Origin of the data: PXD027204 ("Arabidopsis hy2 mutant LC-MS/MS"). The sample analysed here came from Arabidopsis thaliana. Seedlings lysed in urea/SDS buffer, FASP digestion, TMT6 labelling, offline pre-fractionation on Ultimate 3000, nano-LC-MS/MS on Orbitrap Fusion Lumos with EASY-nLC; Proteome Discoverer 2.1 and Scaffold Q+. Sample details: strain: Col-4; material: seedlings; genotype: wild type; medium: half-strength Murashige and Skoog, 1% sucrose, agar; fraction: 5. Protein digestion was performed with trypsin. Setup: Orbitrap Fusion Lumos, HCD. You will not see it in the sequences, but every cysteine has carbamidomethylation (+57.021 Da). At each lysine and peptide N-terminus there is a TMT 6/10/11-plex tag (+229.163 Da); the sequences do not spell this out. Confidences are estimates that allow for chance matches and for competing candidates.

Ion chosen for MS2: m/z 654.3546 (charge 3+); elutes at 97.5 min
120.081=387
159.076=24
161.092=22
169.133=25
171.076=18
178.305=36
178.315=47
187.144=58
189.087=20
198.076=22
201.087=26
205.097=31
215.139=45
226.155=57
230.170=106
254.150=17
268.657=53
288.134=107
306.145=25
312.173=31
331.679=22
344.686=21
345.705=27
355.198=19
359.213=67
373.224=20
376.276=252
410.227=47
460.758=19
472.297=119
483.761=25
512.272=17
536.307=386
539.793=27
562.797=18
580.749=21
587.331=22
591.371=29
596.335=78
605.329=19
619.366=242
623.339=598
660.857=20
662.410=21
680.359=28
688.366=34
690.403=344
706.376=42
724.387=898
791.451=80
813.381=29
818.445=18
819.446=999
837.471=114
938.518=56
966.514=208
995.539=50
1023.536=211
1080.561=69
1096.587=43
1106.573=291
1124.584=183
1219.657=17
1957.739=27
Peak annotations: 376.276 [y(1)], 536.307 [y(2)], 268.657 [y(2)(2+)], 623.339 [y(3)], 312.173 [y(3)(2+)], 724.387 [y(4)], 837.471 [y(5)], 938.518 [y(6)], 995.539 [y(7)], 359.213 [b(1)], 472.297 [b(2)], 619.366 [b(3)], 690.403 [b(4)], 819.446 [b(5)], 966.514 [b(6)], 1023.536 [b(7)], 1124.584 [b(8)], 605.329 [y(3)-H2O], 706.376 [y(4)-H2O], 460.758 [y(6)-H2O(2+)], 562.797 [y(8)-H2O(2+)], 1106.573 [b(8)-H2O], 1219.657 [b(9)-H2O], 591.371 [a(3)], 662.410 [a(4)], 791.451 [a(5)], 1096.587 [a(8)], 159.076 [internal-GT], 161.092 [internal-TS-CO], 171.076 [internal-TS-H2O], 187.144 [internal-TI-CO], 189.087 [internal-TS], 201.087 [internal-AE], 205.097 [internal-FG], 215.139 [internal-TI], 288.134 [internal-FGT-H2O], 306.145 [internal-FGT], 120.081 [imm F], 230.170 [tag ion]
Suggested sequence: ELFAEFGTITSCK (almost certain, 99%)
Mods: only the fixed ones | Molecular formula: C83[13C]8H143N17[15N]2O26S | Monoisotopic mass: 1960.0381 Da | Mass error: +1.9 ppm | Intensity explained: 89% | Backbone bonds with an ion: 12 of 12 | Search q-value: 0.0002 | Precursor neutral mass: 1960.042 Da